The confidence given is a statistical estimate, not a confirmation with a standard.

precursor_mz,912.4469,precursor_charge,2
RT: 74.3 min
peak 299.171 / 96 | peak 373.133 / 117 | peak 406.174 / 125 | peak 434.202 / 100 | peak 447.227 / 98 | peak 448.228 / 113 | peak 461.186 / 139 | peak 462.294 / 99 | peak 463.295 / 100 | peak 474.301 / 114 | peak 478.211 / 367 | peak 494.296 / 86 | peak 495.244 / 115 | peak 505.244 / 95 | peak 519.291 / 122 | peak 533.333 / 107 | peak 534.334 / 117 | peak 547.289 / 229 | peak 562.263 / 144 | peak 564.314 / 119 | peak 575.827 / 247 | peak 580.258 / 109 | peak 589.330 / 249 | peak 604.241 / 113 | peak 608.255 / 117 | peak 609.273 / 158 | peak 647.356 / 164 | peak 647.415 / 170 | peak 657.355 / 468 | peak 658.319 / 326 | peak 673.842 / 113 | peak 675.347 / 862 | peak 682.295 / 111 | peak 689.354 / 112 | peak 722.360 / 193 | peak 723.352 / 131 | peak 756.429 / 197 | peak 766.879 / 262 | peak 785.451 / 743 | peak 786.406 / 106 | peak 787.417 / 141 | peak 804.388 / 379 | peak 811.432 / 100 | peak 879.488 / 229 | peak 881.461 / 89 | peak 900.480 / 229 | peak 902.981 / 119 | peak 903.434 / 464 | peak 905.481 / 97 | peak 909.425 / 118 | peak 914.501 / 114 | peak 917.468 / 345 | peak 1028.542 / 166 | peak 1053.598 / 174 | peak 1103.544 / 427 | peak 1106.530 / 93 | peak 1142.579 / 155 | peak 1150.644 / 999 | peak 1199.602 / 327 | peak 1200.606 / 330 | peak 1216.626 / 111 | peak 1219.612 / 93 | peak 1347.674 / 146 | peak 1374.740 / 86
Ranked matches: {"QYWFGNQDPVDTVVR": "very strong"}
Modified residues: none | Calculated mass: 1822.8638 Da | Share of listed intensity explained: 30% | Cleavages seen: 9 of 14 | Protein: Zinc finger FYVE domain-containing protein 1 (ZFYVE1, Q9HBF4) | Residues: 522-536 | Measured neutral mass: 1822.879 Da
Labelled peaks:
y4 474.301
y5 589.330
y7 785.451
y8 900.480
y9 1028.542
y10 1142.579
y11 1199.602
y12(2+) 673.842
y13(2+) 766.879
b3 478.211
b5 682.295
b3-17 461.186
b4-17 608.255
precursor-18(2+) 903.434
y11 M+1 1200.606
Further peaks fit a co-eluting peptide: VQAM[Oxidation]YIWIDGTGEGLR [z=2] - b3 299.171, b5 609.273, y7 689.354, b6 722.360, y8 804.388, y9 917.468, y10 1103.544, y11 1216.626

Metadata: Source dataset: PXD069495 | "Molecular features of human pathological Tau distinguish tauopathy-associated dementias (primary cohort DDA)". This one is from Homo sapiens. Conditions of this sample: material: cerebral cortex; clinical group: chronic traumatic encephalopathy; extract: sarkosyl-insoluble fraction. Cleavage enzyme: trypsin. Note that the instrument was timsTOF Pro.